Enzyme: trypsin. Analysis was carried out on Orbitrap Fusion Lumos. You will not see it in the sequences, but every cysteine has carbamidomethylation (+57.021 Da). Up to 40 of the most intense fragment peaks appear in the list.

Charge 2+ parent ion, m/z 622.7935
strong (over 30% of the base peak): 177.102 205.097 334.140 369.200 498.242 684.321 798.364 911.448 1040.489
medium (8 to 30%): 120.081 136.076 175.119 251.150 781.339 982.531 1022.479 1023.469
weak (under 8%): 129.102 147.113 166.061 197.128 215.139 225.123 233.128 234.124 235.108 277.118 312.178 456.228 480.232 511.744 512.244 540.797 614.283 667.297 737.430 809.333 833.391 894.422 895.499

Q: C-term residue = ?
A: Arginine (R)

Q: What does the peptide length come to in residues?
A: 10 residues long.

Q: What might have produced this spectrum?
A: GFELNWEGHR
Confidence in the match: 99%

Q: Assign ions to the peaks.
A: 798.364 y6 | 177.102 a2 | 911.448 y7 | 205.097 b2 | 684.321 y5 | 1040.489 y8 | 369.200 y3 | 498.242 y4 | 334.140 b3 | 120.081 imm. F | 175.119 y1 | 781.339 y6-NH3 | 1023.469 y8-NH3 | 1022.479 y8-H2O | 512.244 y8-H2O²⁺ M+1 | 894.422 y7-NH3 | 456.228 y7²⁺ | 511.744 y8-H2O²⁺ | 614.283 parent-NH3²⁺ | 312.178 y2 | 480.232 y4-H2O | 277.118 internal FE | 667.297 y5-NH3

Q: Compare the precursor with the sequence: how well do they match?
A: With a calculated m/z of 622.7940, the error comes to -0.8 ppm.

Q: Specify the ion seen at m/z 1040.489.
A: m/z 1040.489: y8, the last 8 residues (ELNWEGHR), charge 1+.